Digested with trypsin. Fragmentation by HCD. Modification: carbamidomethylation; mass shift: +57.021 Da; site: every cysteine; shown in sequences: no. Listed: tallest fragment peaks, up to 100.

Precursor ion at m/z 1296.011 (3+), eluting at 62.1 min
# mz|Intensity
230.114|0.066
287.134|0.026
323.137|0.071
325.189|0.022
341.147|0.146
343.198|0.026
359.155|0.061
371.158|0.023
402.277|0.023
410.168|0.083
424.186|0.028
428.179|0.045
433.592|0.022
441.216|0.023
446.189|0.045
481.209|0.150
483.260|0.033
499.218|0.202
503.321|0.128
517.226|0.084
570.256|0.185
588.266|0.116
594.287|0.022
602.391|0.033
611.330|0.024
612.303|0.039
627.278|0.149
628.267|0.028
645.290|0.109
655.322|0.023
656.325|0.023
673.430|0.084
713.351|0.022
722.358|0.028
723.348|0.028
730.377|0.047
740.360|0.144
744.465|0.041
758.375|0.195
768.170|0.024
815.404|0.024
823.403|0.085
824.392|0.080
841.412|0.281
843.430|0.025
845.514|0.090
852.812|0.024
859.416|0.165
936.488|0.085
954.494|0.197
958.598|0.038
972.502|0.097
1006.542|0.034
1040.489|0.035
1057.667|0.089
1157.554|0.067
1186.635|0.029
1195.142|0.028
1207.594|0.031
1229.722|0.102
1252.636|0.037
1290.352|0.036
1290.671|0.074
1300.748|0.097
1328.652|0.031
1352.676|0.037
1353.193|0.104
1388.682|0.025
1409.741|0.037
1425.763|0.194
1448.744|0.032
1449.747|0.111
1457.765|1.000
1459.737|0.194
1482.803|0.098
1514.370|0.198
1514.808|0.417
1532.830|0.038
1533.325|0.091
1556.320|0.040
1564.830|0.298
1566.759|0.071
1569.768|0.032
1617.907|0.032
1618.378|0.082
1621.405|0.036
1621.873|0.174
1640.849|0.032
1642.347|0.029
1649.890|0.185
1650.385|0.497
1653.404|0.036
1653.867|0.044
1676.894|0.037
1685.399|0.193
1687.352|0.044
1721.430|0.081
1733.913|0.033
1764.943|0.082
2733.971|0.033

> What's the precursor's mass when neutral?
M = (m/z − 1.00728) × 3 = 3885.011 Da.

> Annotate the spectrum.
m/z 402.28: y4
m/z 503.32: y5 +T
m/z 602.39: y6 +V
m/z 673.43: y7 +A
m/z 744.47: y8 +A
m/z 845.51: y9 +T
m/z 958.60: y10 +I
m/z 1057.67: y11 +V
m/z 1229.72: y13 +GD
m/z 1300.75: y14 +A
m/z 1006.54: y20^2+
m/z 1352.68: y26^2+
m/z 1457.77: y28^2+ +PL
m/z 1564.83: y30^2+ +TL
m/z 1649.89: y32^2+ +GL
m/z 1685.40: y33^2+ +A
m/z 359.16: b3 +ETQ
m/z 446.19: b4 +S
m/z 517.23: b5 +A
m/z 588.27: b6 +A
m/z 645.29: b7 +G
m/z 758.38: b8 +L
m/z 859.42: b9 +T
m/z 972.50: b10 +L
m/z 1425.76: y28-64^2+
m/z 1448.74: y28-18^2+
m/z 1532.83: y30-64^2+
m/z 1556.32: y30-17^2+
m/z 1640.85: y32-18^2+
m/z 1653.40: y33-64^2+
m/z 1676.89: y33-17^2+
m/z 341.15: b3-18
m/z 428.18: b4-18
m/z 499.22: b5-18
m/z 570.26: b6-18
m/z 627.28: b7-18
m/z 628.27: b7-17
m/z 740.36: b8-18
m/z 841.41: b9-18
m/z 954.49: b10-18
m/z 730.38: a8
m/z 1290.35: p-17^3+
m/z 230.11: int(TQ)
m/z 287.13: int(QSA)
m/z 325.19: int(PLN)
m/z 343.20: int(AGLT)
m/z 1533.33: y30-64^2+ iso1
m/z 1650.39: y32^2+ iso1

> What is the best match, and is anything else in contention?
{"ETQSAAGLTLPLNSDQTFHLM[+15.9949]SNLAGDVITAAVTAAIK": 0.99}

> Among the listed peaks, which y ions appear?
y4, y5, y6, y7, y8, y9, y10, y11, y13, y14, y20, y26, y28, y30, y32 and y33.

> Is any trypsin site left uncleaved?
No.